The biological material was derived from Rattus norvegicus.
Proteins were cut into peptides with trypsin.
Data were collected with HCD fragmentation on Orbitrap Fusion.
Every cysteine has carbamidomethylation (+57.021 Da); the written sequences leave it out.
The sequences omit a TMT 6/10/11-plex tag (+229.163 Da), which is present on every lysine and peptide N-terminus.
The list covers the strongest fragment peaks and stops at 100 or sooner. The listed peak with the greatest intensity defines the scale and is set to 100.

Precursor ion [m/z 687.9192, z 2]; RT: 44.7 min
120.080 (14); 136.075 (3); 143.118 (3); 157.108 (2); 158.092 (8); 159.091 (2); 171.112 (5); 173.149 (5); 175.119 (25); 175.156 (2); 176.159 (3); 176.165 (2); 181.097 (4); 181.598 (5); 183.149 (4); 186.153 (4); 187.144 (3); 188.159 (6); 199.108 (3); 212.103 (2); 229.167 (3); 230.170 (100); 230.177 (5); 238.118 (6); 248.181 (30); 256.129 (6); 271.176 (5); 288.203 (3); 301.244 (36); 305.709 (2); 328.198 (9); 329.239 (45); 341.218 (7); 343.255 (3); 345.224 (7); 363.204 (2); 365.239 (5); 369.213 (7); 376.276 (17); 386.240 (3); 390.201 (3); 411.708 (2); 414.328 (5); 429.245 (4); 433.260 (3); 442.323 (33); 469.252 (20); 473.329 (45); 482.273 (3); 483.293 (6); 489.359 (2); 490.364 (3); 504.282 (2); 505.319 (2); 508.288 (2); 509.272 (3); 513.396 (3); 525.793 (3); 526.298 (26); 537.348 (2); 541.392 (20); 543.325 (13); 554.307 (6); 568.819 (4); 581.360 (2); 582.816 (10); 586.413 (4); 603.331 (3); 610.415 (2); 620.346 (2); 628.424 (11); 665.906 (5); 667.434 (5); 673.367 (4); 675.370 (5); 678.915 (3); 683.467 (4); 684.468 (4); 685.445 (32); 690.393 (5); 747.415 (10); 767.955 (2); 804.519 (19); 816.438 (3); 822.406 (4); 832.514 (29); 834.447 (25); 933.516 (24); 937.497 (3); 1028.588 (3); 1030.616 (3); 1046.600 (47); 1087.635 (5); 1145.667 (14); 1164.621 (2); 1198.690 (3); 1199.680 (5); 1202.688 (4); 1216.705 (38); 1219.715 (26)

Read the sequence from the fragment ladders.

The precursor has m/z 687.9192 and charge 2+, which gives a neutral mass of 1373.824 Da.

y ladder as read from the C-terminus, with water plus a proton (19.018) as the base:
y1 175.119: +156.101 = R
y2 288.203: +113.084 = L/I
y3 345.224: +57.021 = G
y5 543.325: +198.101 = maybe P + T; order not shown
y6 690.393: +147.068 = F
y7 747.415: +57.022 = G
y8 834.447: +87.032 = S
y9 933.516: +99.069 = V
y10 1046.600: +113.084 = L/I
Remaining mass between the last y ion and MH+: 328.23 = V with the terminal +229.16

Stepping through the b ions from the N-terminus, beginning from a proton (1.007):
b1 329.239: +328.232 = V with the terminal +229.16
b2 442.323: +113.084 = L/I
b3 541.392: +99.069 = V
b4 628.424: +87.032 = S
b5 685.445: +57.021 = G
b6 832.514: +147.069 = F
b8 1030.616: +198.102 = maybe P + T; order not shown
b9 1087.635: +57.019 = G
Between the last b ion and the whole peptide (MH+ - H2O): 269.19 = maybe L/I + R; order not shown

Sequence with mass gaps: VLVSGF{198.102}GLR. L stands for leucine or isoleucine, which have the same mass.

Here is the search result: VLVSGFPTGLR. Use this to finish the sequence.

The gap of 198.102 is PT, calculated 198.100.
The whole peptide comes to 1373.823 Da, against 1373.824 measured.

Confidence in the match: secure
Explained peaks: 175.119: y1, 288.203: y2, 345.224: y3, 543.325: y5, 690.393: y6, 747.415: y7, 834.447: y8, 933.516: y9, 1046.600: y10, 329.239: b1, 442.323: b2, 541.392: b3, 628.424: b4, 685.445: b5, 832.514: b6, 1030.616: b8, 1087.635: b9, 157.108: y1-18, 158.092: y1-17, 271.176: y2-17, 328.198: y3-17, 429.245: y4-17, 526.298: y5-17, 673.367: y6-17, 816.438: y8-18, 1028.588: y10-18, 610.415: b4-18, 667.434: b5-18, 301.244: a1, 414.328: a2, 513.396: a3, 804.519: a6, 678.915: parent-18(2+), 143.118: internal GL-28, 171.112: internal GL, 181.097: internal PT-18, 199.108: internal PT, 238.118: internal PTG-18, 256.129: internal PTG, 369.213: internal PTGL, 120.080: immonium F, 230.170: whole tag